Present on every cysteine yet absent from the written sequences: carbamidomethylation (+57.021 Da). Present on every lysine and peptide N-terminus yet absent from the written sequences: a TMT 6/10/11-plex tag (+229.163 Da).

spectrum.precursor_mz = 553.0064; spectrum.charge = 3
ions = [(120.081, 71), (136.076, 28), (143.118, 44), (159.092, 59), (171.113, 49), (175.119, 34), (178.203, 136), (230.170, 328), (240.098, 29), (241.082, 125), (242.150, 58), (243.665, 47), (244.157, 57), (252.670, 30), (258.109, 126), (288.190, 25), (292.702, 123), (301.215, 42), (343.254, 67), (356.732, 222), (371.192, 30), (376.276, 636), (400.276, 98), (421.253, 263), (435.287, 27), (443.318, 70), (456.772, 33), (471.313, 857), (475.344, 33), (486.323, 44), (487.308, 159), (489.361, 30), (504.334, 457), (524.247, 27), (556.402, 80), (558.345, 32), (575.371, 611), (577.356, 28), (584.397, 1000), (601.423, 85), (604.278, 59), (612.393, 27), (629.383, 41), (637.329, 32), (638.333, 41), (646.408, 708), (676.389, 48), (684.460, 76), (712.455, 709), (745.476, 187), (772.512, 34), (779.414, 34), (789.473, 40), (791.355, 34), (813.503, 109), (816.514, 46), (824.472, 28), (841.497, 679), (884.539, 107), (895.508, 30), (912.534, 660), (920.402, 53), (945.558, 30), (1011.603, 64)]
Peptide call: LGALQEAVAAQK [0.99]
Calculated mass: 1655.9976 Da
Precursor error: -0.1 ppm
Bonds covered: 11 of 11
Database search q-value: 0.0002
Neutral mass: 1655.997 Da
Fragment matches:
mz,ion
143.12,int(AV-CO)
171.11,int(AV)
230.17,cleaved tag
240.10,int(QE-H2O)
242.15,int(LQ)
244.16,y2-NH3^2
252.67,y2^2
258.11,int(QE)
288.19,y3^2
343.25,b1
371.19,int(LQE)
376.28,y1
400.28,b2
443.32,a3
471.31,b3
486.32,y2-H2O
487.31,y2-NH3
504.33,y2
556.40,a4
558.35,y3-NH3
575.37,y3
584.40,b4
646.41,y4
684.46,a5
712.46,b5
745.48,y5
813.50,a6
816.51,y6
824.47,b6-NH3
841.50,b6
884.54,a7
895.51,b7-NH3
912.53,b7
945.56,y7
1011.60,b8

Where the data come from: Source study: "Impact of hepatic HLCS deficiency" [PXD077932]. Material from Mus musculus was analysed. Digestion was done with trypsin. How were the spectra acquired? On Orbitrap Fusion Lumos, using HCD.